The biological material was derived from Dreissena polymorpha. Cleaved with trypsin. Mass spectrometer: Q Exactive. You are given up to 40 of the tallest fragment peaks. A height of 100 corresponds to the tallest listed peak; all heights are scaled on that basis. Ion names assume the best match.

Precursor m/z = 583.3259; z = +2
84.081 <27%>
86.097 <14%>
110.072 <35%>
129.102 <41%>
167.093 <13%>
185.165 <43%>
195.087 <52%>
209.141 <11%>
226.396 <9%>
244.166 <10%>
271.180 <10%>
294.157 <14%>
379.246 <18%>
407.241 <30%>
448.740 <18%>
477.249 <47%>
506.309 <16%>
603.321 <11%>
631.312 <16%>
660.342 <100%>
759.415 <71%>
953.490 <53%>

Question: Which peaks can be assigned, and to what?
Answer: 603.321: y5 | 660.342: y6 +G | 759.415: y7 +V | 448.740: y8²⁺ +H | 953.490: y9 +G | 477.249: y9²⁺ | 407.241: b4 | 506.309: b5 +V | 129.102: y1-H2O | 185.165: a2 | 379.246: a4 | 167.093: internal GH-CO | 195.087: internal GH | 294.157: internal GHV | 84.081: Imm-K-NH3 | 86.097: Imm-L/I | 110.072: Imm-H

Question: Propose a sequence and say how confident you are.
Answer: VIGHVGEGNRK
P(correct): 0.99

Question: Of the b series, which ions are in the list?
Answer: b4 and b5.